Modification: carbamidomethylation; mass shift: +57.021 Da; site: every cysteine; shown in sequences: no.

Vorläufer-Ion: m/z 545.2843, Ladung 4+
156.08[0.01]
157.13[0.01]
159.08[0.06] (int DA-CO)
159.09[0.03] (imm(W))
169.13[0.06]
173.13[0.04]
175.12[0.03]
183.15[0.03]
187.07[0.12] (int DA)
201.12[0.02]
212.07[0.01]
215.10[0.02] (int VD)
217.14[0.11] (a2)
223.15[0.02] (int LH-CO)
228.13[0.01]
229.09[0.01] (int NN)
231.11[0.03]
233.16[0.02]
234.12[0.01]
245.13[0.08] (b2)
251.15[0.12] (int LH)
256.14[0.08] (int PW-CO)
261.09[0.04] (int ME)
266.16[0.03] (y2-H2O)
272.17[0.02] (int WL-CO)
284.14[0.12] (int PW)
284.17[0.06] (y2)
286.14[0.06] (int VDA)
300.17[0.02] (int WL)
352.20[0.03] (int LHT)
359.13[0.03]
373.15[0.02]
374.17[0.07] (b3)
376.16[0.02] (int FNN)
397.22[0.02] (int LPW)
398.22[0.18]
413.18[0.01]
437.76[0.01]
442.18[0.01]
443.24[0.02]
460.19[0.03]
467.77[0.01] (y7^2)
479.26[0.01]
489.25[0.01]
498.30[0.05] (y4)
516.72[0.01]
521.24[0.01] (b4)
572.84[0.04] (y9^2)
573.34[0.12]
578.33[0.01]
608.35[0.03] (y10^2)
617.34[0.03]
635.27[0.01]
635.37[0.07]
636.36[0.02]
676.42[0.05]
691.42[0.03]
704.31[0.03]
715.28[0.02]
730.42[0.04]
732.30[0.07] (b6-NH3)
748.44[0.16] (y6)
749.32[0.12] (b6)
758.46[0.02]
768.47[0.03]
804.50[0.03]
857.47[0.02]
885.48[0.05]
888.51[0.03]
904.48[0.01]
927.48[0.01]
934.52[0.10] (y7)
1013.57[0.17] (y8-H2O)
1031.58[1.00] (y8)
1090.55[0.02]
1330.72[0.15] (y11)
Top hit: IMEFNNVDALPWLHTLHK
Confidence: confident, 99%
Not ruled out: none in contention
PTMs: none | Formula: C101H152N26O26S | Calculated mass: 2177.1092 Da | Matched intensity: 70% | Bonds covered: 12 of 17 | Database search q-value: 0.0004 | From protein: Uncharacterized protein (NEMVEDRAFT_v1g247082, A7SSA0) | Location: 424-441 | Precursor neutral mass: 2177.108 Da

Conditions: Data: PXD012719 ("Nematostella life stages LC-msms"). Source species: Nematostella vectensis. The enzyme used for digestion was trypsin. The instrument was Q Exactive. Where isotope peaks gave a fragment's charge, it was converted to its singly charged m/z.